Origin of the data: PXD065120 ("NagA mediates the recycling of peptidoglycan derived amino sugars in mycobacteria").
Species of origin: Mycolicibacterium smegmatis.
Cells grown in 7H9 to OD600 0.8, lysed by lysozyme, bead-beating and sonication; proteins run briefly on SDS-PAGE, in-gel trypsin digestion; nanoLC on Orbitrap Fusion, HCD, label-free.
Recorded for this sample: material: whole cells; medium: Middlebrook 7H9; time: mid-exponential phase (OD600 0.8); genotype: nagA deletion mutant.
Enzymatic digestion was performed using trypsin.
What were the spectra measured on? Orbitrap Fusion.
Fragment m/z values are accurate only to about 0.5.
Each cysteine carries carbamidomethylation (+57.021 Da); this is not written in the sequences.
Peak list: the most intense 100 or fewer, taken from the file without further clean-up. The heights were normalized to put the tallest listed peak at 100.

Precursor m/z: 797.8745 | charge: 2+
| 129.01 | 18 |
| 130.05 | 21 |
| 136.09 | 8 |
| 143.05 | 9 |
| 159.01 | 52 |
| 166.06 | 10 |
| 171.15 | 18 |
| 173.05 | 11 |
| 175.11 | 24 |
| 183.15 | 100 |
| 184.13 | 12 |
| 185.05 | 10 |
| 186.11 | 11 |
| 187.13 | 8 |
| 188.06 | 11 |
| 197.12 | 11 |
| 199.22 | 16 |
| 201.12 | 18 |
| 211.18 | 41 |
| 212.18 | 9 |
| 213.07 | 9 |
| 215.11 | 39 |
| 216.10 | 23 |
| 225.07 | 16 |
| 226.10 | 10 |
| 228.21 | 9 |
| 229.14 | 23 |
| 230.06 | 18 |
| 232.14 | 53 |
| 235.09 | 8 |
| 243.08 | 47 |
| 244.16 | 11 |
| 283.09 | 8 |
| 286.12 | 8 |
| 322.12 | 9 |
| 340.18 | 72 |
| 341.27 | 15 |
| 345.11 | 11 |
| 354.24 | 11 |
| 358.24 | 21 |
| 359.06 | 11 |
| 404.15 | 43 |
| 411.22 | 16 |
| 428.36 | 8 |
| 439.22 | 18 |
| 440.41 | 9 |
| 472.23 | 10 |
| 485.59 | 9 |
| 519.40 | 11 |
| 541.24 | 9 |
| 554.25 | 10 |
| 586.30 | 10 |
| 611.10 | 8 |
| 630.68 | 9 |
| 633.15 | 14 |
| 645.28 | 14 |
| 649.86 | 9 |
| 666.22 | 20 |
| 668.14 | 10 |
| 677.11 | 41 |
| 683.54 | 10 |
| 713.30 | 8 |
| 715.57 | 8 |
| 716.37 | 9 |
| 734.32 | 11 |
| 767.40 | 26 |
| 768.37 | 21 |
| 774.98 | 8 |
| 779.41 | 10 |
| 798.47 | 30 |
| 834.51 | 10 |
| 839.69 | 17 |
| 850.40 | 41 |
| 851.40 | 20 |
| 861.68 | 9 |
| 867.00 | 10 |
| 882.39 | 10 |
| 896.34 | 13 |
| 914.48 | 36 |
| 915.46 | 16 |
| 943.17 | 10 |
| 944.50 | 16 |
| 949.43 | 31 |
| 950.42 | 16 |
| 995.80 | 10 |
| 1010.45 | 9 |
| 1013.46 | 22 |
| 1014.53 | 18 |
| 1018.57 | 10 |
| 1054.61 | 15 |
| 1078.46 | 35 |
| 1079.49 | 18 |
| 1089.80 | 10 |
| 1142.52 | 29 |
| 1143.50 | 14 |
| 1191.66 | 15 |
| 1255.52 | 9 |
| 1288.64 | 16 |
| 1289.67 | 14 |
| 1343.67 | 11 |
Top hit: IEPIEVM[+15.9949]TFDGDGR (prob. 0.99)
Modifications: oxidation on M7
Precursor mass error: -0.0 ppm
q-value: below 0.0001
Source protein: Steroid Delta-isomerase (MSMEI_5120, I7GF19)
Location: 95-108
Protein's organism: Mycolicibacterium smegmatis
Explained peaks: y1 at 175.11, a2 at 215.11, b2-H2O at 225.07, y2 at 232.14, b2 at 243.08, b3-H2O at 322.12, b3 at 340.18, y4 at 404.15, a5 at 554.25, y6 at 666.22, y12^2 at 677.11, y7 at 767.40, y8-H2O at 896.34, y8 at 914.48, y8 13C at 915.46, y9 at 1013.46, y9 13C at 1014.53, y10 at 1142.52, y10 13C at 1143.50, b10 at 1191.66, y11 at 1255.52